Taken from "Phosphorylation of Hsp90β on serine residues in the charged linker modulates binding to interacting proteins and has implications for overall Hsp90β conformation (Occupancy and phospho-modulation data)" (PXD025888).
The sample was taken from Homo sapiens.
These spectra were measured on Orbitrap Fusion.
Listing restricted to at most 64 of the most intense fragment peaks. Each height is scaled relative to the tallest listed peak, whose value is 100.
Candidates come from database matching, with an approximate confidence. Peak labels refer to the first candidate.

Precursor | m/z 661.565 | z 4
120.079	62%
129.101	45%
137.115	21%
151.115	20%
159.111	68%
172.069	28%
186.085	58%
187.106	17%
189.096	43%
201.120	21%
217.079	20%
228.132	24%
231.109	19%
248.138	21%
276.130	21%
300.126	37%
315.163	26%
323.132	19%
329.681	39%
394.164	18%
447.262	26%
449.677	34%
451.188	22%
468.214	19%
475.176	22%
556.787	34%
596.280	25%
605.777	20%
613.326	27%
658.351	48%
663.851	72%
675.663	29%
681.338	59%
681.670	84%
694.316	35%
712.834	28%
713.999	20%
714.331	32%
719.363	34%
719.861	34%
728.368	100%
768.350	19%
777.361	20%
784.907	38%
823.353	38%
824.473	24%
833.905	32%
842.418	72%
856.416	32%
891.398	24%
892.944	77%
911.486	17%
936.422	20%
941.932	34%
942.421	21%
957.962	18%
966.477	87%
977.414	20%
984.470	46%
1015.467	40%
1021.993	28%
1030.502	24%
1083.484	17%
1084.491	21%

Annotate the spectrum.
imm F 120.079, y1-H2O+ 129.101, b3+ 172.069, GQ internal 186.085, y3-NH3++ 187.106, TD internal 217.079, VQ internal 228.132, QF-CO internal 248.138, QF internal 276.130, b4+ 300.126, QSV internal 315.163, y6++ 329.681, y4+ 447.262, b6-H2O+ 468.214, y10-H3PO4++ 556.787, b7-H2O+ 596.280, y10++ 605.777, y11-H3PO4++ 613.326, y6+ 658.351, y12-H3PO4++ 663.851, y12++ 712.834, y13-H3PO4++ 728.368, y13-H2O++ 768.350, y13++ 777.361, y14-H3PO4++ 784.907, y14++ 833.905, y15-H3PO4++ 842.418, y8-H3PO4+ 856.416, y15++ 891.398, y16-H3PO4++ 892.944, y16++ 941.932, y16++ isotope 942.421, y17-H3PO4++ 966.477, b10+ 977.414, y9-H3PO4+ 984.470, y17++ 1015.467, y18-H3PO4++ 1030.502

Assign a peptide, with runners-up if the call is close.
GGGQSVQFTDIETLKQES(+79.97)PNGSRK
Probability: 99%
Other possibilities: none close

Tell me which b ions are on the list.
b3, b4 and b10.

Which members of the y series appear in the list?
y4, y6, y10, y12, y13, y14, y15, y16 and y17.

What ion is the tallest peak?
What appears at m/z 728.368 is y13-H3PO4++, namely the last 13 residues (ETLKQESPNGSRK), charge 2+ after loss of phosphoric acid.